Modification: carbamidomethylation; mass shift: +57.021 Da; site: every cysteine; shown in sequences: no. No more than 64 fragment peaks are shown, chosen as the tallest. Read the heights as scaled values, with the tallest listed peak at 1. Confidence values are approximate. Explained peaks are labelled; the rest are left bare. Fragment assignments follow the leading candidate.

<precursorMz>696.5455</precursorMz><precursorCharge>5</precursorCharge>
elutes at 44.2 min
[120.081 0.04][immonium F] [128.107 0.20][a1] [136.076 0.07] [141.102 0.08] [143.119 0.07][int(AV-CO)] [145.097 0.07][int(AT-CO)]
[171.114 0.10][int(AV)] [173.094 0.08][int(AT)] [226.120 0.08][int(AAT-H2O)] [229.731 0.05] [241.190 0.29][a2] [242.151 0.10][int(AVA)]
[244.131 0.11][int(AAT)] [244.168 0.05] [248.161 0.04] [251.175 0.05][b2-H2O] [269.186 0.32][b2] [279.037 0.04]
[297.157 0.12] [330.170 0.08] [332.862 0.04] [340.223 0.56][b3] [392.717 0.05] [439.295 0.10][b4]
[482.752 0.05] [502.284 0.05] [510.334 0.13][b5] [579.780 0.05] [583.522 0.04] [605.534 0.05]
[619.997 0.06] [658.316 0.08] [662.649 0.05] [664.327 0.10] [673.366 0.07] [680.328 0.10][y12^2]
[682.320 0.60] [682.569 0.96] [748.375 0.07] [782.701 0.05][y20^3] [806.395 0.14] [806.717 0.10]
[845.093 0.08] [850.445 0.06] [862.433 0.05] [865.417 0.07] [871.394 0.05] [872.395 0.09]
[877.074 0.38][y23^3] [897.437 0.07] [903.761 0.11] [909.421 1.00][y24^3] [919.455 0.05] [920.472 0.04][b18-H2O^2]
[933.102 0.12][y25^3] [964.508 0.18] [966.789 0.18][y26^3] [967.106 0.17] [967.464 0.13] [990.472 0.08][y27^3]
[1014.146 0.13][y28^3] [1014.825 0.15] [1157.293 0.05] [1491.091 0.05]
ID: (+42.01)-LLAVAATAPPDAPNREEVFDERAANFENHSGK
Confidence: probable, 90%
Next best: none
Modifications: acetylation on the N-terminus
Molecular formula: C151H232N44O51
Theoretical neutral mass: 3477.6913 Da
Mass error: -0.1 ppm
Share of listed intensity explained: 50%
Bonds covered: 10 of 31
Order taken from the database: L1-L2, P10-A12, P13-D20, E21-K32

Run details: Sample from Homo sapiens. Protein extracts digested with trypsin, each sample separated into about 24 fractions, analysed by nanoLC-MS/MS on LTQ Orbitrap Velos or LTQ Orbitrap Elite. The peptides come from proteins digested with trypsin. Ion dissociation was performed by HCD.